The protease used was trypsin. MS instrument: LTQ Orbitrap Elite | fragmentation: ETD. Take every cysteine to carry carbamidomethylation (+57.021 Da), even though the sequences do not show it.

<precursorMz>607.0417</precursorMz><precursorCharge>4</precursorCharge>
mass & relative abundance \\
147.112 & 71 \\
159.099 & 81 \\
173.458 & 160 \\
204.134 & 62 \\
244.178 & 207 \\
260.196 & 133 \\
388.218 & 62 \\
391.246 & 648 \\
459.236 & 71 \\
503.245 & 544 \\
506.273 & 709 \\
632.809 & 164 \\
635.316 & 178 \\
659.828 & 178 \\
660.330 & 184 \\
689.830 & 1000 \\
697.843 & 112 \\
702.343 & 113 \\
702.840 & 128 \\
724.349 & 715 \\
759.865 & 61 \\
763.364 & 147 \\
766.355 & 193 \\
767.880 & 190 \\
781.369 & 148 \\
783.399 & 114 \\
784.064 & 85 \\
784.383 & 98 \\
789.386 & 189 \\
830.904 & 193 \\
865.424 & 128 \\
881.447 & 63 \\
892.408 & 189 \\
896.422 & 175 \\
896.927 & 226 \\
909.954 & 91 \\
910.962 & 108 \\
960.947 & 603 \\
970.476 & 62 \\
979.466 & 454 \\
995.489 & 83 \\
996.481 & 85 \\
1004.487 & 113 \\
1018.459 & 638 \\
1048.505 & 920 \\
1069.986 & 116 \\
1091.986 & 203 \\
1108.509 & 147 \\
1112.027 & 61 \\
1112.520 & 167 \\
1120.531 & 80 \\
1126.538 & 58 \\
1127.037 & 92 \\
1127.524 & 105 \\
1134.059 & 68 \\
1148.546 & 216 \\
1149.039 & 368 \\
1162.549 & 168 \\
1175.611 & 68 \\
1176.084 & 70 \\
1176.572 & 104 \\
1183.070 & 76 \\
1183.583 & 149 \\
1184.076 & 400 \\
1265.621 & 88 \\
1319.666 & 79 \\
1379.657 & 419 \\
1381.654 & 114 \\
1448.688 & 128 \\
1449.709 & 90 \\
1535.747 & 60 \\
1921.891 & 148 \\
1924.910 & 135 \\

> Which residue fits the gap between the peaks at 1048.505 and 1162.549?
Peak-to-peak difference 114.044; matches asparagine (N), residue mass 114.043.

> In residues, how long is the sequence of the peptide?
Length: 20 residues.

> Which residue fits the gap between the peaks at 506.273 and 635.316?
gap=129.043; residue=glutamate (E); residue mass=129.043

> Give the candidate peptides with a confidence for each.
VSSPDYPERNRENVMEDFLK, 0.99

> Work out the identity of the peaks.
147.112 [y(1)], 260.196 [y(2)], 881.447 [y(7)], 995.489 [y(8)], 244.178 [z(2)], 391.246 [z(3)], 506.273 [z(4)], 635.316 [z(5)], 766.355 [z(6)], 865.424 [z(7)], 979.466 [z(8)], 1108.509 [z(9)], 632.809 [z(10)^2], 689.830 [z(11)^2], 767.880 [z(12)^2], 204.134 [c(2)], 388.218 [c(4)], 503.245 [c(5)], 763.364 [c(7)], 892.408 [c(8)], 1048.505 [c(9)], 1162.549 [c(10)], 659.828 [c(11)^2], 724.349 [c(12)^2], 781.369 [c(13)^2], 830.904 [c(14)^2], 896.422 [c(15)^2], 960.947 [c(16)^2], 1018.459 [c(17)^2], 1091.986 [c(18)^2], 1148.546 [c(19)^2], 1265.621 [z(10)+H], 1379.657 [z(11)+H], 1924.910 [z(15)+H], 660.330 [c(11)^2 13C], 896.927 [c(15)^2 13C], 1149.039 [c(19)^2 13C]

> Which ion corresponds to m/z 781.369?
mz=781.369; ion=c(13)^2; description=the first 13 residues (VSSPDYPERNREN), charge 2+